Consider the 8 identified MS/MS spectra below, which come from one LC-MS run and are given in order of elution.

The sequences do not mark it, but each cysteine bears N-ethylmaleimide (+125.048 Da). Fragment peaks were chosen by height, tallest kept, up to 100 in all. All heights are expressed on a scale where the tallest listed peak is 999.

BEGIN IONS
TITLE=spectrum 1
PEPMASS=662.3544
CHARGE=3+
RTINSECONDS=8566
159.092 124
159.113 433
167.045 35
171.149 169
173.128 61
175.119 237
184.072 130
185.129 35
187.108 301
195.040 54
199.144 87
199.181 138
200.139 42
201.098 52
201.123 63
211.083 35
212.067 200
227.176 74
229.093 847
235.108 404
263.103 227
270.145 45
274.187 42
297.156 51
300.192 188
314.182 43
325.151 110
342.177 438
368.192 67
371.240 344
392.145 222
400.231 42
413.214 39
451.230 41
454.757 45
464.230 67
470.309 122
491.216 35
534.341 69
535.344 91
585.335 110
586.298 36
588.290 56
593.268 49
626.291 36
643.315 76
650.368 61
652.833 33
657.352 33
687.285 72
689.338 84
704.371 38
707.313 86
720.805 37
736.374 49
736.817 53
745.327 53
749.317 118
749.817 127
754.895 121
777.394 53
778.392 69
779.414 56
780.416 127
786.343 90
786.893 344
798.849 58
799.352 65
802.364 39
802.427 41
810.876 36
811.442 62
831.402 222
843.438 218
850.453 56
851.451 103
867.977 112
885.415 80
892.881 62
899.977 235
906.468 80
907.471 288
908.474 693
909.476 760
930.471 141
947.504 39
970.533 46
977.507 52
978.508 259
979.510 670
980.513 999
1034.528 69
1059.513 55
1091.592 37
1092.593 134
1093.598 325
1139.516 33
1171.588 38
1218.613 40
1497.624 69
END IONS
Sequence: SVLITAQTHSAVDNLIM(ox)R, almost certain
Calculated mass: 1984.0412 Da; Mass error: +0.1 ppm; Observed mass: 1984.041 Da
Peaks accounted for:
| m/z | ion |
|---|---|
| 175.119 | y1 |
| 777.394 | y6 |
| 947.504 | y8 |
| 1034.528 | y9 |
| 1171.588 | y10 |
| 586.298 | y10(2+) |
| 736.374 | y13(2+) |
| 786.893 | y14(2+) |
| 843.438 | y15(2+) |
| 899.977 | y16(2+) |
| 187.108 | b2 |
| 300.192 | b3 |
| 371.240 | y3-64 |
| 930.471 | y8-17 |
| 970.533 | y9-64 |
| 704.371 | y13-64(2+) |
| 754.895 | y14-64(2+) |
| 811.442 | y15-64(2+) |
| 867.977 | y16-64(2+) |
| 1091.592 | b11-18 |
| 159.113 | a2 |

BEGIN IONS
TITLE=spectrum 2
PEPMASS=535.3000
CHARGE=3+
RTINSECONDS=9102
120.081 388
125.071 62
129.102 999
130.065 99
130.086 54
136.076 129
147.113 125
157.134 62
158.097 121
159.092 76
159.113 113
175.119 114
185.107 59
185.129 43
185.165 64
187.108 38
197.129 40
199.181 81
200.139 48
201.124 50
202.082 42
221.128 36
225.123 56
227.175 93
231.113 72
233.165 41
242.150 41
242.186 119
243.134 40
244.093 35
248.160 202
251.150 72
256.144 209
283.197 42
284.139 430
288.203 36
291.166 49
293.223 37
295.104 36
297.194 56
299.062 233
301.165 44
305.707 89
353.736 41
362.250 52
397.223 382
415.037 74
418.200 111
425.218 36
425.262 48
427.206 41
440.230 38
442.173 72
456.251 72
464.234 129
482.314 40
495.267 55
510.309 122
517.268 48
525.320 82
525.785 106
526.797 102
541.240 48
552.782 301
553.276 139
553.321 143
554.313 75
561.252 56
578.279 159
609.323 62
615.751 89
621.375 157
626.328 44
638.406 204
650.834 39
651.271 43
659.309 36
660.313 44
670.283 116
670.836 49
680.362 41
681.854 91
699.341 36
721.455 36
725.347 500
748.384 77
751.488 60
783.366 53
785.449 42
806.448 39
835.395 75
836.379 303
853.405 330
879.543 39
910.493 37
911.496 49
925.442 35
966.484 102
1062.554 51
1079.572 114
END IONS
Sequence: LKPWLIQFNSETK, almost certain
Calculated mass: 1602.8770 Da; Mass error: +0.7 ppm; Observed mass: 1602.878 Da
Peaks accounted for:
| m/z | ion |
|---|---|
| 147.113 | y1 |
| 248.160 | y2 |
| 464.234 | y4 |
| 578.279 | y5 |
| 725.347 | y6 |
| 853.405 | y7 |
| 427.206 | y7(2+) |
| 966.484 | y8 |
| 1079.572 | y9 |
| 681.854 | y11(2+) |
| 242.186 | b2 |
| 525.320 | b4 |
| 638.406 | b5 |
| 751.488 | b6 |
| 879.543 | b7 |
| 129.102 | y1-18 |
| 130.086 | y1-17 |
| 561.252 | y5-17 |
| 835.395 | y7-18 |
| 836.379 | y7-17 |
| 418.200 | y7-18(2+) |
| 1062.554 | y9-17 |
| 621.375 | b5-17 |
| 397.223 | internal PWL |
| 510.309 | internal PWLI |
| 120.081 | imm(F) |
| 159.092 | imm(W) |

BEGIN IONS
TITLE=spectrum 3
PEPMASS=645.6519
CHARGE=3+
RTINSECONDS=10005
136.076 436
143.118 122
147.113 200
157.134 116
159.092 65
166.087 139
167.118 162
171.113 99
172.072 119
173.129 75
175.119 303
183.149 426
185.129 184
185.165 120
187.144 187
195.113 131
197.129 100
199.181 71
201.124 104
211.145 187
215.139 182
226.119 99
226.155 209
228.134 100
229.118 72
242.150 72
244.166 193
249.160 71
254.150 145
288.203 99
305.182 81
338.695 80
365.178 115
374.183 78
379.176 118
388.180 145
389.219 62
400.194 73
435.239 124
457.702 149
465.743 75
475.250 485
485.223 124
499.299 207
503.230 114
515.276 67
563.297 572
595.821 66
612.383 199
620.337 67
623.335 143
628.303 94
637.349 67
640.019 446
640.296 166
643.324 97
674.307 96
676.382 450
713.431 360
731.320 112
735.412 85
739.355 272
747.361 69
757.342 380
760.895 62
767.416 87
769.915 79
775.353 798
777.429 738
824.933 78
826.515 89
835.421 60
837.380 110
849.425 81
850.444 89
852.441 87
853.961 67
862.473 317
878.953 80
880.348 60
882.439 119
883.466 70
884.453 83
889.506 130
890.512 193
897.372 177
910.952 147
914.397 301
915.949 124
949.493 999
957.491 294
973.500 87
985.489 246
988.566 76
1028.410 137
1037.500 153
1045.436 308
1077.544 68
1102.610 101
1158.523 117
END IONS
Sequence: NGDDLRQDMLTLQM(ox)LR, almost certain
Calculated mass: 1933.9350 Da; Mass error: -0.6 ppm; Taxon: Drosophila melanogaster; Observed mass: 1933.934 Da
Peaks accounted for:
| m/z | ion |
|---|---|
| 175.119 | y1 |
| 288.203 | y2 |
| 435.239 | y3 |
| 563.297 | y4 |
| 676.382 | y5 |
| 338.695 | y5(2+) |
| 777.429 | y6 |
| 389.219 | y6(2+) |
| 890.512 | y7 |
| 767.416 | y12(2+) |
| 824.933 | y13(2+) |
| 882.439 | y14(2+) |
| 910.952 | y15(2+) |
| 172.072 | b2 |
| 914.397 | b8 |
| 457.702 | b8(2+) |
| 1045.436 | b9 |
| 1158.523 | b10 |
| 499.299 | y4-64 |
| 612.383 | y5-64 |
| 713.431 | y6-64 |
| 826.515 | y7-64 |
| 735.412 | y12-64(2+) |
| 850.444 | y14-64(2+) |
| 878.953 | y15-64(2+) |
| 897.372 | b8-17 |
| 1028.410 | b9-17 |
| 400.194 | internal RQD |

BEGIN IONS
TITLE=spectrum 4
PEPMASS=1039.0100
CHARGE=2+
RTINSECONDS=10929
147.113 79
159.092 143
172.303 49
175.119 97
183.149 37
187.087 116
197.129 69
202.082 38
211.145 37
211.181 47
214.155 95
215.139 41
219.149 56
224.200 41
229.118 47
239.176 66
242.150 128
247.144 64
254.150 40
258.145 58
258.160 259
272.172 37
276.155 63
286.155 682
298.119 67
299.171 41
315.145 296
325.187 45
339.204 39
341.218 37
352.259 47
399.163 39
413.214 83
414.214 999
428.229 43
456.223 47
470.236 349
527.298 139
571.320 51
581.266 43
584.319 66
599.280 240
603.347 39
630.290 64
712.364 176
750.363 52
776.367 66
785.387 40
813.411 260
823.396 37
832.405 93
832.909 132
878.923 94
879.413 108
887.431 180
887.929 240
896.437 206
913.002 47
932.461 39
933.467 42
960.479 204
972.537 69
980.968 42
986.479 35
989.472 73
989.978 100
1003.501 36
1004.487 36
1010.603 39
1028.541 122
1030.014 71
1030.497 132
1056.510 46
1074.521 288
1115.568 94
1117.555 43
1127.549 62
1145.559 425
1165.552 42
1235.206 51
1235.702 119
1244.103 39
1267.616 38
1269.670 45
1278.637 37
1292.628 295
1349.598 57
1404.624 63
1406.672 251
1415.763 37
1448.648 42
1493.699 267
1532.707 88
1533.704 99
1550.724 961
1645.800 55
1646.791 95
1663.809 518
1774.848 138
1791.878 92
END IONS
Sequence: VWQLGSNFANFTLEGHEK, almost certain
Calculated mass: 2076.0065 Da; Mass error: -0.5 ppm; Taxon: Drosophila melanogaster; Observed mass: 2076.005 Da
Peaks accounted for:
| m/z | ion |
|---|---|
| 147.113 | y1 |
| 276.155 | y2 |
| 413.214 | y3 |
| 470.236 | y4 |
| 599.280 | y5 |
| 712.364 | y6 |
| 813.411 | y7 |
| 960.479 | y8 |
| 1074.521 | y9 |
| 1145.559 | y10 |
| 1292.628 | y11 |
| 1406.672 | y12 |
| 1493.699 | y13 |
| 1550.724 | y14 |
| 1663.809 | y15 |
| 832.405 | y15(2+) |
| 1791.878 | y16 |
| 896.437 | y16(2+) |
| 989.472 | y17(2+) |
| 286.155 | b2 |
| 414.214 | b3 |
| 527.298 | b4 |
| 584.319 | b5 |
| 785.387 | b7 |
| 932.461 | b8 |
| 1003.501 | b9 |
| 258.145 | y2-18 |
| 581.266 | y5-18 |
| 1056.510 | y9-18 |
| 1127.549 | y10-18 |
| 1532.707 | y14-18 |
| 1533.704 | y14-17 |
| 1645.800 | y15-18 |
| 823.396 | y15-18(2+) |
| 1774.848 | y16-17 |
| 887.431 | y16-18(2+) |
| 887.929 | y16-17(2+) |
| 980.968 | y17-17(2+) |
| 986.479 | b9-17 |
| 1646.791 | b15-18 |
| 258.160 | a2 |
| 1030.014 | p-18(2+) |
| 1030.497 | p-17(2+) |
| 197.129 | internal TL-18 |
| 202.082 | internal SN |
| 214.155 | internal QL-28 |
| 215.139 | internal TL |
| 242.150 | internal QL |
| 299.171 | internal QLG |
| 315.145 | internal WQ |
| 428.229 | internal WQL |
| 159.092 | imm(W) |
| 832.909 | y15(2+)+i |
| 933.467 | b8+i |
| 989.978 | y17(2+)+i |

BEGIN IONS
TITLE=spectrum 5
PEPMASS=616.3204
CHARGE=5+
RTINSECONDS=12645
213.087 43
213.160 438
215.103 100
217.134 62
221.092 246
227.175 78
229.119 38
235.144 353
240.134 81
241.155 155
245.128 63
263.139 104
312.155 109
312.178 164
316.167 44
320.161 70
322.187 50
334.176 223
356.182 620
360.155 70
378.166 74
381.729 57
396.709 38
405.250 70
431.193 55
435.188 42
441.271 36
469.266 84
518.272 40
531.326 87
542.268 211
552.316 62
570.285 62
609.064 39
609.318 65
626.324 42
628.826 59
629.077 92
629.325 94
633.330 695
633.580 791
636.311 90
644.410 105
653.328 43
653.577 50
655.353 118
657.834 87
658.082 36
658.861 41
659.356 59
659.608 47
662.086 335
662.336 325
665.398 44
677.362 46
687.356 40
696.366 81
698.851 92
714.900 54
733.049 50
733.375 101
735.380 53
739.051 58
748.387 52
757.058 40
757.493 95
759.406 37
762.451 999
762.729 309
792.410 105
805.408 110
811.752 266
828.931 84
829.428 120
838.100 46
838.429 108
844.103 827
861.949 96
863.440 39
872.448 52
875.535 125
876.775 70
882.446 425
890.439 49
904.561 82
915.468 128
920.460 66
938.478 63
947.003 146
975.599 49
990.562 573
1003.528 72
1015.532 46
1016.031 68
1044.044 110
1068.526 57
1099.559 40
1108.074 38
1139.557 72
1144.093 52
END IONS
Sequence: LGYVDPFAQGHGLLNVEKAFEHLTEHR, almost certain
Calculated mass: 3076.5519 Da; Mass error: +4.5 ppm; Taxon: Drosophila melanogaster; Observed mass: 3076.566 Da
Peaks accounted for:
| m/z | ion |
|---|---|
| 312.178 | y2 |
| 542.268 | y4 |
| 655.353 | y5 |
| 792.410 | y6 |
| 396.709 | y6(2+) |
| 1068.526 | y8 |
| 1139.557 | y9 |
| 570.285 | y9(2+) |
| 698.851 | y11(2+) |
| 748.387 | y12(2+) |
| 805.408 | y13(2+) |
| 861.949 | y14(2+) |
| 947.003 | y16(2+) |
| 1015.532 | y17(2+) |
| 677.362 | y17(3+) |
| 1044.044 | y18(2+) |
| 696.366 | y18(3+) |
| 1108.074 | y19(2+) |
| 739.051 | y19(3+) |
| 811.752 | y21(3+) |
| 844.103 | y22(3+) |
| 882.446 | y23(3+) |
| 915.468 | y24(3+) |
| 334.176 | b3 |
| 762.729 | b21(3+) |
| 1099.559 | y19-17(2+) |
| 316.167 | b3-18 |
| 312.155 | internal VDP |
| 320.161 | internal GYV |
| 360.155 | internal DPF |
| 378.166 | internal YVD |
| 431.193 | internal DPFA |
| 435.188 | internal GYVD |
| 1016.031 | y17(2+)+i |
Likely interfering peptide: GTVAFIIGSLVR, 2+, precursor 616.87. Ions: y5 531.326, y6 644.410, y7 757.493, y8 904.561, y9 975.599

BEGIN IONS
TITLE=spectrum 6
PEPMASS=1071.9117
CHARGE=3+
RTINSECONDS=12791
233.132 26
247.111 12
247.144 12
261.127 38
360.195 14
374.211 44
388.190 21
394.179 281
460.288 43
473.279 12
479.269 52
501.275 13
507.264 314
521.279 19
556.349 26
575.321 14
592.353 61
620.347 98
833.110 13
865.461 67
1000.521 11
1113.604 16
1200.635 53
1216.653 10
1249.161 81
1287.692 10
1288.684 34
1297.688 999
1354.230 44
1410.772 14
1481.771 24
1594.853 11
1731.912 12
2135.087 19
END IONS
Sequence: FVM(ox)IIPPPNVTGSLHLGHALTNAIEDAITR, highly likely
Calculated mass: 3212.7016 Da; Mass error: +3.6 ppm; Observed mass: 3212.713 Da
Peaks accounted for:
| m/z | ion |
|---|---|
| 460.288 | y4 |
| 1216.653 | y11 |
| 1287.692 | y12 |
| 1481.771 | y14 |
| 1594.853 | y15 |
| 1731.912 | y16 |
| 1200.635 | y23(2+) |
| 1249.161 | y24(2+) |
| 1297.688 | y25(2+) |
| 1354.230 | y26(2+) |
| 1410.772 | y27(2+) |
| 247.144 | b2 |
| 394.179 | b3 |
| 507.264 | b4 |
| 620.347 | b5 |
| 1288.684 | y25-18(2+) |
| 556.349 | b5-64 |
| 479.269 | a4 |
| 592.353 | a5 |
| 233.132 | internal M(ox)I-28 |
| 247.111 | internal VM(ox) |
| 261.127 | internal M(ox)I |
| 360.195 | internal VM(ox)I |
| 374.211 | internal M(ox)II |
| 473.279 | internal VM(ox)II |

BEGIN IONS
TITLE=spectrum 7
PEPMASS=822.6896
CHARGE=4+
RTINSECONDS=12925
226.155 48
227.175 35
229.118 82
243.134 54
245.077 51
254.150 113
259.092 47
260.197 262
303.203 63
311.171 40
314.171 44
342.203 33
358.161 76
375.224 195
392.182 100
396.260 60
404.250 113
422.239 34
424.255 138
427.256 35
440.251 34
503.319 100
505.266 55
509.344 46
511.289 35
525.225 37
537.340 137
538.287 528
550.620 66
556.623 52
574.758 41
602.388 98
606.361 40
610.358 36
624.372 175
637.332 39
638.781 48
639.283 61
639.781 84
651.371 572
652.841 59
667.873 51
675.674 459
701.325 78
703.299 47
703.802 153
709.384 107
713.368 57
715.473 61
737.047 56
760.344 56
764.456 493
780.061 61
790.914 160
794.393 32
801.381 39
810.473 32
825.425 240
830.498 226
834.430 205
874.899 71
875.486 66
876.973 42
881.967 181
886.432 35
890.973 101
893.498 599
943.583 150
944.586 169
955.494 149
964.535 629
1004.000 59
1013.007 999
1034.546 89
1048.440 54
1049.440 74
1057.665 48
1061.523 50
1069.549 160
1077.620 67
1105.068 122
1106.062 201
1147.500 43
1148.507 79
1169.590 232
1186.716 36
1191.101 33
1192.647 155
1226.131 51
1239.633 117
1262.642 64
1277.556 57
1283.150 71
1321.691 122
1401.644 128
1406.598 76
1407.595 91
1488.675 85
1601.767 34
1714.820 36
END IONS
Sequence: SVPGVGLISPPPHHDIYSIEDLAELIYDLK, highly likely
Calculated mass: 3286.7125 Da; Mass error: +5.1 ppm; Taxon: Drosophila melanogaster; Observed mass: 3286.729 Da
Peaks accounted for:
| m/z | ion |
|---|---|
| 260.197 | y2 |
| 375.224 | y3 |
| 538.287 | y4 |
| 651.371 | y5 |
| 764.456 | y6 |
| 893.498 | y7 |
| 964.535 | y8 |
| 1077.620 | y9 |
| 1192.647 | y10 |
| 1321.691 | y11 |
| 1191.101 | y20(2+) |
| 1239.633 | y21(2+) |
| 1283.150 | y22(2+) |
| 1034.546 | y28(3+) |
| 440.251 | b5 |
| 610.358 | b7 |
| 810.473 | b9 |
| 1106.062 | b21(2+) |
| 1262.642 | b24(2+) |
| 875.486 | y7-18 |
| 652.841 | y11-17(2+) |
| 834.430 | y14-17(2+) |
| 890.973 | y15-17(2+) |
| 422.239 | b5-18 |
| 227.175 | internal LI |
| 229.118 | internal DI |
| 243.134 | internal IE |
| 245.077 | internal ED |
| 254.150 | internal VPG |
| 311.171 | internal PGVG |
| 314.171 | internal LAE |
| 358.161 | internal IED |
| 392.182 | internal DIY |
| 424.255 | internal PGVGL |
| 427.256 | internal LAEL |
| 505.266 | internal LIYD |
| 537.340 | internal PGVGLI |

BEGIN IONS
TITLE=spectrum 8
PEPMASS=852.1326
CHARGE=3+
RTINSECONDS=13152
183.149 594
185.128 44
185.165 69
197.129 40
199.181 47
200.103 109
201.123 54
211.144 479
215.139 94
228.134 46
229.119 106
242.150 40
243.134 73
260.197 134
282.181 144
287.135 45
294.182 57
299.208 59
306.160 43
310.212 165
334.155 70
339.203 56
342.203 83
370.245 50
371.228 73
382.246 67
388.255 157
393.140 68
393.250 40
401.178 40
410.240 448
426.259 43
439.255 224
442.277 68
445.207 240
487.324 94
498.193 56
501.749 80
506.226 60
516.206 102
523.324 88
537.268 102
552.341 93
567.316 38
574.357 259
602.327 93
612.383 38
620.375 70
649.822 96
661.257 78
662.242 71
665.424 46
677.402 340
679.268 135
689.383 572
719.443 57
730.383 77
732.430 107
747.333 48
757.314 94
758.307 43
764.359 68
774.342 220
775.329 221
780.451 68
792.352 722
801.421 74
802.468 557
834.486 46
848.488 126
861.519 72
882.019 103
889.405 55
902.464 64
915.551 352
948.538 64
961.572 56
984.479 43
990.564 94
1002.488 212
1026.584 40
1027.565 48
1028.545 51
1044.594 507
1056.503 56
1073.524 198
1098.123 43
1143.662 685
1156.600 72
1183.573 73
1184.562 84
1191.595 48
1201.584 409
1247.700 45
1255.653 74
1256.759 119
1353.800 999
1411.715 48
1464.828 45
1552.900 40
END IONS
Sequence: TGQNDYLPLAQPIVELLDSVQLK, almost certain
Calculated mass: 2553.3690 Da; Mass error: +2.7 ppm; Taxon: Drosophila melanogaster; Observed mass: 2553.376 Da
Peaks accounted for:
| m/z | ion |
|---|---|
| 260.197 | y2 |
| 388.255 | y3 |
| 487.324 | y4 |
| 574.357 | y5 |
| 689.383 | y6 |
| 802.468 | y7 |
| 915.551 | y8 |
| 1044.594 | y9 |
| 1143.662 | y10 |
| 1353.800 | y12 |
| 677.402 | y12(2+) |
| 1552.900 | y14 |
| 882.019 | y16(2+) |
| 287.135 | b3 |
| 401.178 | b4 |
| 516.206 | b5 |
| 679.268 | b6 |
| 792.352 | b7 |
| 889.405 | b8 |
| 1002.488 | b9 |
| 1073.524 | b10 |
| 1201.584 | b11 |
| 1411.715 | b13 |
| 370.245 | y3-18 |
| 371.228 | y3-17 |
| 1026.584 | y9-18 |
| 1027.565 | y9-17 |
| 1464.828 | y13-17 |
| 732.430 | y13-18(2+) |
| 498.193 | b5-18 |
| 661.257 | b6-18 |
| 662.242 | b6-17 |
| 774.342 | b7-18 |
| 775.329 | b7-17 |
| 984.479 | b9-18 |
| 1056.503 | b10-17 |
| 1183.573 | b11-18 |
| 1184.562 | b11-17 |
| 764.359 | a7 |
| 183.149 | internal LP-28 |
| 185.128 | internal LA |
| 200.103 | internal AQ |
| 201.123 | internal VE-28 |
| 211.144 | internal LP |
| 215.139 | internal EL-28 |
| 228.134 | internal VQ |
| 229.119 | internal VE |
| 242.150 | internal QL |
| 243.134 | internal EL |
| 282.181 | internal PLA |
| 310.212 | internal PIV |
| 339.203 | internal QPI |
| 342.203 | internal IVE |
| 393.140 | internal NDY |
| 410.240 | internal PLAQ |
| 439.255 | internal PIVE |
| 506.226 | internal NDYL |
| 552.341 | internal PIVEL |
| 620.375 | internal PLAQPI |
| 665.424 | internal PIVELL |

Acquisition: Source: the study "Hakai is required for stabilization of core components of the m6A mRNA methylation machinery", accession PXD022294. The sample under study is from Drosophila melanogaster. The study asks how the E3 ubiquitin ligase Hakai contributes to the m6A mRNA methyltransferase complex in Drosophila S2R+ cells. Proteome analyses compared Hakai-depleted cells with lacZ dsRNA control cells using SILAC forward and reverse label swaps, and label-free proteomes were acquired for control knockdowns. Sample details: strain: S2R+; material: cells; genotype: control knockdown (lacZ dsRNA). The protease used was trypsin. Fragmentation by HCD; spectra measured on Q Exactive Plus.